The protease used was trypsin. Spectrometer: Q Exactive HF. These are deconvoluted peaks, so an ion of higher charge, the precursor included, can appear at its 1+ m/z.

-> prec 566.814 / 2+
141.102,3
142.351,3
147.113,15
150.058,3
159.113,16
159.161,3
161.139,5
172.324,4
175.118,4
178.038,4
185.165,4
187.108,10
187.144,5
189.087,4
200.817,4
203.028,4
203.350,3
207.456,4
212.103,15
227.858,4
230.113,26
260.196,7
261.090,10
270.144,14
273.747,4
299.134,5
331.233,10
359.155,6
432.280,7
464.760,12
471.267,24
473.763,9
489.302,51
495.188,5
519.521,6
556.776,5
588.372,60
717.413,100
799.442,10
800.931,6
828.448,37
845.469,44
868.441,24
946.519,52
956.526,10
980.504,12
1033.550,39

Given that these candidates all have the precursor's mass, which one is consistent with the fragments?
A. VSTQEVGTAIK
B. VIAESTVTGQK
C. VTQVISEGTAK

Option: A; peptide: VSTQEVGTAIK.

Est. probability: 99%
Fragment annotation: 717.413 -> y7 | 588.372 -> y6 | 946.519 -> y9 | 489.302 -> y5 | 845.469 -> y8 | 1033.550 -> y10 | 828.448 -> y8-NH3 | 230.113 -> int. TQ | 159.113 -> a2 | 147.113 -> y1 | 212.103 -> int. TQ-H2O | 270.144 -> b3-H2O | 464.760 -> y9-H2O 2+ | 187.108 -> b2 | 331.233 -> y3 | 473.763 -> y9 2+ | 260.196 -> y2 | 432.280 -> y4 | 359.155 -> int. TQE | 189.087 -> int. ST